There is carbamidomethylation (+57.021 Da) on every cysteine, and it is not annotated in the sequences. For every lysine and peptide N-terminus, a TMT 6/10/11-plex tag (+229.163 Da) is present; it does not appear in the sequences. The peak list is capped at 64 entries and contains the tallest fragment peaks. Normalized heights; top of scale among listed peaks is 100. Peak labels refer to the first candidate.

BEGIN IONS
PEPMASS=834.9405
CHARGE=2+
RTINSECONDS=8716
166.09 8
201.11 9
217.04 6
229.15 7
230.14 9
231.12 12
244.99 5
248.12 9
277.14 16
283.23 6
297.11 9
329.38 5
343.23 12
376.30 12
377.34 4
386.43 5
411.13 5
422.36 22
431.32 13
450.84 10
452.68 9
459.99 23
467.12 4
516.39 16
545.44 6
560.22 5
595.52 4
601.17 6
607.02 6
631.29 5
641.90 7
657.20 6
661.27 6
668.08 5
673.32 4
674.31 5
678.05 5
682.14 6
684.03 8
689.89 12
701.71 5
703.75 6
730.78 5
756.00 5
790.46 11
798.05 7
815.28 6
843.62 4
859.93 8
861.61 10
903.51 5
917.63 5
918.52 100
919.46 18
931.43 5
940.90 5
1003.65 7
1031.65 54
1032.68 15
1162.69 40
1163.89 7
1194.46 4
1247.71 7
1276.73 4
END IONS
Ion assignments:
y1: 166.09
b1: 343.23
b3: 545.44
b6: 790.46
b7: 861.61
b8: 918.52
b9: 1031.65
b10: 1162.69
y2-H2O: 277.14
y3-H2O: 376.30
b7-H2O: 843.62
a9: 1003.65
a11: 1247.71
b8 isotope: 919.46
b9 isotope: 1032.68
Ranked matches: {"ISDTGSAGLMLVEF": "almost certain"}
Modified residues: only the fixed ones
Molecular formula: C71[13C]4H122N15[15N]O24S
Share of listed intensity explained: 48%
Backbone bonds with an ion: 8 of 13
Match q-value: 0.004
Protein's organism: Homo sapiens
Peptide ends: one end was not made by the enzyme

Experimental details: Sample source (organism): Homo sapiens. Protease used: trypsin. Instrument and fragmentation method: Orbitrap Fusion, HCD. Fragment m/z values are accurate only to about 0.5.